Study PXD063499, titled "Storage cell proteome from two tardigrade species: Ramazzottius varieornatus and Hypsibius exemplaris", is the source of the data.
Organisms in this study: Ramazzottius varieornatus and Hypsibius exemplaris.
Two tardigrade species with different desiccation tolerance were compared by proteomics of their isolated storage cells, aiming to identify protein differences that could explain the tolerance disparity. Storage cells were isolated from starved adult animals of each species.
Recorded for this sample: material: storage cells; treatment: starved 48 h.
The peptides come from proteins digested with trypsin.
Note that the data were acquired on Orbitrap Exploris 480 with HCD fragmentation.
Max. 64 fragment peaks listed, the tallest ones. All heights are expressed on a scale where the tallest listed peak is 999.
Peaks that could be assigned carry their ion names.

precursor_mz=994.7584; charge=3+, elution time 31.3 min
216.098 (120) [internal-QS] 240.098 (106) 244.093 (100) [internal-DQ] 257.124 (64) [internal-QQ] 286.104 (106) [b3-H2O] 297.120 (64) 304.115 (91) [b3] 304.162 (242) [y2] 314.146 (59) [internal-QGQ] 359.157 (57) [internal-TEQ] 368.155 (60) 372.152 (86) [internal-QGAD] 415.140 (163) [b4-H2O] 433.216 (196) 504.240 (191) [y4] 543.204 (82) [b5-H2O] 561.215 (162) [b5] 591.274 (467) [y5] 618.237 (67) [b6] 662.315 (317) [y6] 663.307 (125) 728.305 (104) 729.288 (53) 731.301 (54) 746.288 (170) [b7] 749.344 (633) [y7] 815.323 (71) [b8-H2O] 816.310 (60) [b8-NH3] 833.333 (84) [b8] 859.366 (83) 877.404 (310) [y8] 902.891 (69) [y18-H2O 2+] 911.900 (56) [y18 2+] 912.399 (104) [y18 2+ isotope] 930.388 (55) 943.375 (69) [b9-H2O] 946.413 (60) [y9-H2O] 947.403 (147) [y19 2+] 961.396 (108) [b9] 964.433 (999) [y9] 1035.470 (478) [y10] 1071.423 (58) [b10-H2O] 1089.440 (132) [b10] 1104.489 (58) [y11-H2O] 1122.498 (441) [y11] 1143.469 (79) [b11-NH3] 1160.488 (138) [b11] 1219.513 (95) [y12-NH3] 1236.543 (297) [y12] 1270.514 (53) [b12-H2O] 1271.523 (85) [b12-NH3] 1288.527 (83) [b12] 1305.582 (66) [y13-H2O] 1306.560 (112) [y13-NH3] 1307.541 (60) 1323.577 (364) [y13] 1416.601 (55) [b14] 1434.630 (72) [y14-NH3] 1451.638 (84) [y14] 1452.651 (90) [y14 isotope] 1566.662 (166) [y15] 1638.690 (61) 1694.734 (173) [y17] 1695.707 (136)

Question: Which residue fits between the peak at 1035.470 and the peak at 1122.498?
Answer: The gap is 87.028, which matches serine (S), residue mass 87.032.

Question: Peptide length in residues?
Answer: Residue count: 29.

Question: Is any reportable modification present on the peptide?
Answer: No.

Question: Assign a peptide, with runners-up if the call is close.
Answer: SDTEQGQSQQAQGADQSNSASQSASAEER
Certainty: firm

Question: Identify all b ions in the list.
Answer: b3, b5, b6, b7, b8, b9, b10, b11, b12 and b14.

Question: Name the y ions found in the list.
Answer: y2, y4, y5, y6, y7, y8, y9, y10, y11, y12, y13, y14, y15, y17, y18 and y19.

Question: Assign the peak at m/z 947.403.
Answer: The signal at m/z 947.403 corresponds to y19 2+, namely the last 19 residues (AQGADQSNSASQSASAEER), charge 2+.

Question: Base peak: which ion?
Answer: m/z 964.433: y9, the last 9 residues (SQSASAEER), charge 1+.